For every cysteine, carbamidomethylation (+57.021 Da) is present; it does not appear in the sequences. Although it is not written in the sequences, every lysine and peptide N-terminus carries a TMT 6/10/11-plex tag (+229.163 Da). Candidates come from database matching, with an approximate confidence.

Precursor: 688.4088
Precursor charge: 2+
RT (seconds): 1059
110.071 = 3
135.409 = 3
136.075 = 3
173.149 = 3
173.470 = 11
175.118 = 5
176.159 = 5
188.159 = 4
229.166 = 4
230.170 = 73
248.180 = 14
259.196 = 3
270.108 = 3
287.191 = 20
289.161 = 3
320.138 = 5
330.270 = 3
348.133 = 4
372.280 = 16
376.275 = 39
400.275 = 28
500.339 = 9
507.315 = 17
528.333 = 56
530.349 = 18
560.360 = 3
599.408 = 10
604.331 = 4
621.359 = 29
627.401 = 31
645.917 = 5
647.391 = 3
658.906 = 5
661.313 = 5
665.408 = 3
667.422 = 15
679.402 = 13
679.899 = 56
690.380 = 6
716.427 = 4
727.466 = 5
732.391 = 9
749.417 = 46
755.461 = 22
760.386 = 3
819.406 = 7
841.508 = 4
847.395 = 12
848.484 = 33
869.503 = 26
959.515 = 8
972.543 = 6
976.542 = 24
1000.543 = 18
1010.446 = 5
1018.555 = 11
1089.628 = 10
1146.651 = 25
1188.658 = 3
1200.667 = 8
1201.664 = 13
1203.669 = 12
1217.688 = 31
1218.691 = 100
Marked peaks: 376.28: y1, 507.32: y2, 621.36: y3, 749.42: y4, 848.48: y5, 976.54: y6, 1089.63: y7, 287.19: b1, 400.28: b2, 528.33: b3, 627.40: b4, 755.46: b5, 869.50: b6, 1000.54: b7, 604.33: y3-NH3, 732.39: y4-NH3, 959.52: y6-NH3, 259.20: a1, 372.28: a2, 500.34: a3, 599.41: a4, 727.47: a5, 841.51: a6, 972.54: a7, 679.40: parent-H2O^2, 679.90: parent-NH3^2, 230.17: intact tag
Assignment: GLQVQNMK 99%
Modifications: only the fixed ones
Formula: C54[13C]8H108N14[15N]2O16S
Theoretical neutral mass: 1374.8059 Da
Mass error: -2.1 ppm
Bonds covered: 7 of 7
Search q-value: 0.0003
Organism: Chaetomium thermophilum
Neutral mass: 1374.803 Da
Residues the ladder does not order: none

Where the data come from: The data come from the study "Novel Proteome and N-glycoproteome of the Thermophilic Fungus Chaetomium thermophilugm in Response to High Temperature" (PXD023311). Sampled organism(s): Thermochaetoides thermophila. Digestion was done with trypsin. MS/MS on Q Exactive Plus, fragmentation by HCD.